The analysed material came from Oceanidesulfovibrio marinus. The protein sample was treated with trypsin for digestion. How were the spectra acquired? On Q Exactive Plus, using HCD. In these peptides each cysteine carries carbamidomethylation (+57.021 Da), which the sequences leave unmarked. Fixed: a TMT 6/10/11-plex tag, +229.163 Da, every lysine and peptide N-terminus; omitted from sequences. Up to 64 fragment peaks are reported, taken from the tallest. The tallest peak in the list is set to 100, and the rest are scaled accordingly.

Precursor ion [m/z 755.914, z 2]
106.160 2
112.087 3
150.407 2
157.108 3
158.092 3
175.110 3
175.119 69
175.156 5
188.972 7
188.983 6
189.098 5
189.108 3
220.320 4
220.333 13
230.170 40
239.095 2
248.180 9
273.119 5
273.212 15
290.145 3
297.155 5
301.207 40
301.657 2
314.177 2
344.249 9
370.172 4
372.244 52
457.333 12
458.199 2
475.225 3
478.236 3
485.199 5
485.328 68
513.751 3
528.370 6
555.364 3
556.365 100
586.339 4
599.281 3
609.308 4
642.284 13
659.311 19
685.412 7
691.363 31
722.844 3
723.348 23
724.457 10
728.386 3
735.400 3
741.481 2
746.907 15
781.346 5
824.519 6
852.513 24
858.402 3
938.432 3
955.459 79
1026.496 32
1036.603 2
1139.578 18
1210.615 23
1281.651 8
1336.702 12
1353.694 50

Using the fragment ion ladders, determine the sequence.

The precursor has m/z 755.914 and charge 2+, which gives a neutral mass of 1509.813 Da.

Beginning at water plus a proton (19.018), read the y ions from the C-terminus:
y1 175.119: +156.101 = R
y2 290.145: +115.026 = D
y4 475.225: +185.080 = possibly A + N, or G + Q (order not shown)
y6 659.311: +184.086 = possibly P + S (order not shown)
y8 858.402: +199.091 = possibly A + Q (order not shown)
y9 955.459: +97.057 = P
y10 1026.496: +71.037 = A
y11 1139.578: +113.082 = L/I
y12 1210.615: +71.037 = A
From: last y ion; to: whole peptide (MH+); difference: 300.21 = A with the terminal +229.16

From the N-terminus, the b series, with one proton (1.007) as its origin:
b1 301.207: +300.200 = A with the terminal +229.16
b2 372.244: +71.037 = A
b3 485.328: +113.084 = L/I
b4 556.365: +71.037 = A
b6 724.457: +168.092 = possibly A + P (order not shown)
b7 852.513: +128.056 = Q
b9 1036.603: +184.090 = possibly P + S (order not shown)
b ion 1336.702: +300.099 = residues left unassigned
From the final b ion to the full peptide (MH+, water subtracted): 156.11 = R

Across the two ladders, b 724.457 to the complement of y 858.402: 71.03 = A

Putting the steps together: AALAPAQ[184.090][185.080]DR. This is not a full sequence. Leu and Ile weigh the same, so both are written L.

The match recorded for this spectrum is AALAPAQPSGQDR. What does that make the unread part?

PS weighs 184.085, for the gap of 184.090.
GQ weighs 185.080, for the gap of 185.080.
Its calculated mass is 1509.810 Da, and the precursor gives 1509.813.

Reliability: 0.99
What each peak is: {"b4": 556.37, "y9": 955.46, "y1": 175.12, "b3": 485.33, "b2": 372.24, "tag ion": 230.17, "b1": 301.21, "y10": 1026.50, "b7": 852.51, "y12": 1210.62, "y6": 659.31, "y11": 1139.58, "a1": 273.21, "precursor-H2O++": 746.91, "y6-NH3": 642.28, "a3": 457.33, "b12": 1336.70, "b6": 724.46, "a2": 344.25, "a4": 528.37, "a7": 824.52, "int. PSGQD": 485.20, "int. PAQ": 297.16, "y2-NH3": 273.12, "int. QPSG": 370.17, "y1-NH3": 158.09, "immonium R-NH3": 112.09, "y1-H2O": 157.11, "y2": 290.15, "y9++": 478.24, "y8": 858.40, "y9-NH3": 938.43, "y10++": 513.75, "y4": 475.23, "b9": 1036.60, "y4-NH3": 458.20}